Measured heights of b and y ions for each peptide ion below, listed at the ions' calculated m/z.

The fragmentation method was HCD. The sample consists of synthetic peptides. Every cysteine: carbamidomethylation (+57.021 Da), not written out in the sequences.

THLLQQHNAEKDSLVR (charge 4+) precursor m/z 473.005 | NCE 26
(175.119,123) y1+
(239.114,814) b2+
(274.187,191) y2+
(295.169,26) y5++
(297.174,50) b5++
(352.198,260) b3+
(359.216,114) y6++
(387.271,225) y3+
(390.207,80) y10+++
(423.738,26) y7++
(429.733,98) b7++
(432.893,46) y11+++
(434.230,43) b11+++
(459.256,98) y8++
(465.282,105) b4+
(472.572,427) b12+++
(474.303,530) y4+
(475.580,95) y12+++
(486.754,123) b8++
(501.583,79) b13+++
(513.274,479) y13+++
(516.278,275) y9++
(522.273,116) b9++
(539.278,20) b14+++
(550.969,1000) y14+++
(584.807,378) y10++
(586.794,269) b10++
(589.330,530) y5+
(593.341,112) b5+
(596.655,85) y15+++
(648.836,159) y11++
(712.866,285) y12++
(717.425,103) y6+
(721.399,103) b6+
(769.408,152) y13++
(846.468,19) y7+
(917.505,21) y8+
(1031.548,22) y9+

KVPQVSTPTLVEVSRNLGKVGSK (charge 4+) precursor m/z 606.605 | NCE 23
(147.113,40) y1+
(227.145,10) b4++
(228.171,139) b2+
(276.679,46) b5++
(320.195,50) b6++
(320.198,50) y9+++
(370.719,19) b7++
(419.245,15) b8++
(425.246,25) y12+++
(453.282,96) b4+
(458.268,162) y13+++
(469.769,58) b9++
(479.793,15) y9++
(495.963,96) y14+++
(523.309,62) y10++
(526.311,89) b10++
(541.314,13) b15+++
(552.350,89) b5+
(561.997,1000) y16+++
(572.844,197) y11++
(575.351,43) y6+
(575.845,91) b11++
(579.328,22) b16+++
(595.679,126) y17+++
(624.690,32) y18+++
(637.365,591) y12++
(639.382,52) b6+
(640.366,52) b12++
(686.899,569) y13++
(732.750,533) y21+++
(733.417,260) b14++
(740.430,269) b7+
(743.441,194) y14++
(765.773,59) y22+++
(793.965,128) y15++
(842.491,565) y16++
(893.015,65) y17++
(936.531,52) y18++
(938.531,90) b9+
(986.065,25) y19++
(1051.615,63) b10+

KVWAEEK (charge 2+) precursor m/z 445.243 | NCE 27
(147.113,406) y1+
(228.171,59) b2+
(276.155,292) y2+
(476.235,204) y4+
(662.314,1000) y5+
(743.372,95) b6+
(761.383,533) y6+

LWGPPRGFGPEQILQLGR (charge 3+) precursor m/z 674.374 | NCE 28
(175.119,11) y1+
(232.140,19) y2+
(293.687,16) y5++
(300.171,206) b2+
(345.224,28) y3+
(350.229,6) y6++
(357.192,36) b3+
(473.283,79) y4+
(484.759,10) b9++
(527.306,17) y9++
(555.817,5) y10++
(586.367,134) y5+
(597.806,16) b11++
(661.836,83) b12++
(699.451,53) y6+
(718.378,29) b13++
(774.920,16) b14++
(784.439,16) y14++
(827.510,27) y7+
(832.965,97) y15++
(861.476,1000) y16++
(911.489,14) b8+
(954.516,81) y17++
(968.510,18) b9+
(1194.605,12) b11+
(1322.664,9) b12+

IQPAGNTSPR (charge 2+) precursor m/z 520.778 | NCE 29
(175.119,1) y1+
(242.150,311) b2+
(272.172,9) y2+
(339.203,3) b3+
(351.680,1) y7++
(359.204,9) y3+
(400.206,583) y8++
(410.240,2) b4+
(460.251,10) y4+
(464.236,5) y9++
(574.294,9) y5+
(631.316,63) y6+
(702.353,41) y7+
(769.384,2) b8+
(799.406,1000) y8+
(927.464,1) y9+

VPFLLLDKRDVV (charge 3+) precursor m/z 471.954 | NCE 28
(118.086,26) y1+
(197.128,46) b2+
(217.155,12) y2+
(308.692,137) y5++
(344.197,10) b3+
(366.206,10) y6++
(422.748,31) y7++
(457.281,9) b4+
(479.290,126) y8++
(488.283,30) y4+
(535.832,331) y9++
(570.365,9) b5+
(599.353,97) b10++
(609.366,672) y10++
(616.378,127) y5+
(648.887,22) b11++
(657.893,1000) y11++
(731.405,131) y6+
(798.476,5) b7+
(844.489,145) y7+
(957.573,133) y8+
(1070.657,67) y9+
(1217.725,15) y10+

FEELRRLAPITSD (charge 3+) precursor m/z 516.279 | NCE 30
(134.045,512) y1+
(221.077,691) y2+
(277.118,37) b2+
(322.124,45) y3+
(508.288,270) b8++
(556.814,84) b9++
(613.356,763) b10++
(635.859,60) y11++
(663.880,1000) b11++
(700.381,26) y12++
(707.396,467) b12++

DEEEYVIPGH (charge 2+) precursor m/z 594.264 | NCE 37
(156.077,471) y1+
(213.098,164) y2+
(245.077,315) b2+
(310.151,1000) y3+
(374.119,107) b3+
(423.235,137) y4+
(503.162,52) b4+
(522.303,15) y5+
(666.225,9) b5+
(685.367,14) y6+
(814.409,5) y7+
(943.452,3) y8+

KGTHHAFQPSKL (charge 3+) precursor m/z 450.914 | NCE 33
(132.102,1000) y1+
(260.197,626) y2+
(281.148,412) b5++
(316.667,370) b6++
(347.229,148) y3+
(390.201,485) b7++
(424.230,678) b4+
(444.282,872) y4+
(454.230,759) b8++
(464.256,200) y8++
(502.757,100) b9++
(532.785,85) y9++
(546.273,250) b10++
(561.289,176) b5+
(583.309,103) y10++
(632.326,145) b6+
(719.409,186) y6+
(790.446,137) y7+
(907.453,241) b8+
(927.505,89) y8+

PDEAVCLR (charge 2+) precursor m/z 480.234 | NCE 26
(175.119,946) y1+
(213.087,728) b2+
(288.203,90) y2+
(342.130,387) b3+
(374.195,189) y6++
(413.167,186) b4+
(448.234,919) y3+
(547.302,479) y4+
(618.339,574) y5+
(747.382,844) y6+
(862.409,1000) y7+

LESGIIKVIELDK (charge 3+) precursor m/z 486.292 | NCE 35
(147.113,618) y1+
(243.134,532) b2+
(262.140,325) y2+
(371.229,171) b7++
(375.224,229) y3+
(387.187,141) b4+
(422.761,109) y7++
(479.303,139) y8++
(500.271,107) b5+
(504.266,200) y4+
(564.355,209) y10++
(607.871,1000) y11++
(617.350,317) y5+
(672.393,542) y12++
(716.419,524) y6+
(840.519,99) b8+
(844.514,535) y7+
(957.598,351) y8+

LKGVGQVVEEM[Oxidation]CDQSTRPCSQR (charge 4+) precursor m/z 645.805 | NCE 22
(242.186,84) b2+
(341.716,141) b7++
(391.250,194) b8++
(398.276,73) b4+
(455.771,146) b9++
(465.535,82) y11+++
(496.241,174) y8++
(514.547,151) y12+++
(520.293,85) b10++
(557.561,230) y13+++
(560.270,162) y9++
(583.356,241) b6+
(593.810,173) b11++
(600.575,212) y14+++
(617.783,300) y10++
(633.598,368) y15+++
(647.293,62) y5+
(666.621,107) y16+++
(682.425,593) b7+
(697.799,761) y11++
(731.339,67) b13++
(771.316,453) y12++
(780.344,56) y20+++
(781.493,175) b8+
(835.838,588) y13++
(889.408,64) b16++
(900.359,1000) y14++
(910.536,155) b9+
(949.893,310) y15++
(999.427,99) y16++